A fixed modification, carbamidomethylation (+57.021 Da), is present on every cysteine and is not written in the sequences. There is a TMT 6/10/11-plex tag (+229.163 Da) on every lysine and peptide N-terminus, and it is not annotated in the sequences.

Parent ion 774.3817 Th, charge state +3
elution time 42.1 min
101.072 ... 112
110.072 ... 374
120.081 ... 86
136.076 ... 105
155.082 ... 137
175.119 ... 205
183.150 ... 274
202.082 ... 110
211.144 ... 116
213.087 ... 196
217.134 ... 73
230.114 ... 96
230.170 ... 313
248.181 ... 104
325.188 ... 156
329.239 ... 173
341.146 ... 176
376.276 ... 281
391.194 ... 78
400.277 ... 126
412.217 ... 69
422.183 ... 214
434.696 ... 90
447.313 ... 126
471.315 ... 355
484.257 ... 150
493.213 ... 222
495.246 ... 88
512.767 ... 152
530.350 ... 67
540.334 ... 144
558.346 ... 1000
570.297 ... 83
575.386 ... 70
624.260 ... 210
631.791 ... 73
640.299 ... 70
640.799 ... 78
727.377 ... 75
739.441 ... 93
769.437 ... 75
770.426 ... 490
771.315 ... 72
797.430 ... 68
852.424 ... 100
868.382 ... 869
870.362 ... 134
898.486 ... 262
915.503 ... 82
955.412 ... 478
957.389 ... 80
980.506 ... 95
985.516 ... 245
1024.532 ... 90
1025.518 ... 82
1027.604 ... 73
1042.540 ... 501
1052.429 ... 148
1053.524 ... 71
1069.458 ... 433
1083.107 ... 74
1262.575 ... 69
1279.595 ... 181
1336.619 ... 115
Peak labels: 175.119 (y1 +R); 422.183 (y3 +SC); 624.260 (y5 +MA); 868.382 (y7 +PF); 434.696 (y7^2+); 955.412 (y8 +S); 1069.458 (y9 +N); 1279.595 (y11 +PL); 640.299 (y11^2+); 1336.619 (y12 +G); 329.239 (b1 +V); 400.277 (b2 +A); 471.315 (b3 +A); 558.346 (b4 +S); 770.426 (b6 +PD); 898.486 (b7 +Q); 985.516 (b8 +S); 1042.540 (b9 +G); 1052.429 (y9-17); 1262.575 (y11-17); 631.791 (y11-17^2+); 540.334 (b4-18); 1024.532 (b9-18); 1025.518 (b9-17); 530.350 (a4); 155.082 (int GP); 183.150 (int PL-28); 202.082 (int NS); 211.144 (int PL); 213.087 (int PD); 230.114 (int AAS); 325.188 (int PLN); 341.146 (int PDQ); 412.217 (int PLNS); 101.072 (immonium Q); 120.081 (immonium F); 230.170 (cleaved tag); 640.799 (y11^2+ iso1)
Putative IDs: {"VAASPDQSGPLNSPFMASCR": "high"}
Chemical formula: C95[13C]4H158N27[15N]O32S2
Calculated monoisotopic mass: 2320.1143 Da
Precursor mass error: +3.9 ppm
Intensity explained: 74%
Backbone bonds with an ion: 14 of 19
Order taken from the database: P5-D6, P10-L11, P14-F15, M16-A17, S18-C19

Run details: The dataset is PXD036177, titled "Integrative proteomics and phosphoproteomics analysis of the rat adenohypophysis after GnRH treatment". The sample under study is from Rattus norvegicus. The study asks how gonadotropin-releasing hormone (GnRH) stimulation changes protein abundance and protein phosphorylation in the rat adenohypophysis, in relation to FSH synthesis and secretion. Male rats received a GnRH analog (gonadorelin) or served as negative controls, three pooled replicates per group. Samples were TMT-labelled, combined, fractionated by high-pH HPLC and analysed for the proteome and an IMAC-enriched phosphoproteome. Sample conditions: material: adenohypophysis; multiplexed conditions: negative control and GnRH (gonadorelin) treated. The peptides result from digestion with trypsin. Instrument: Q Exactive HF; fragmentation: HCD.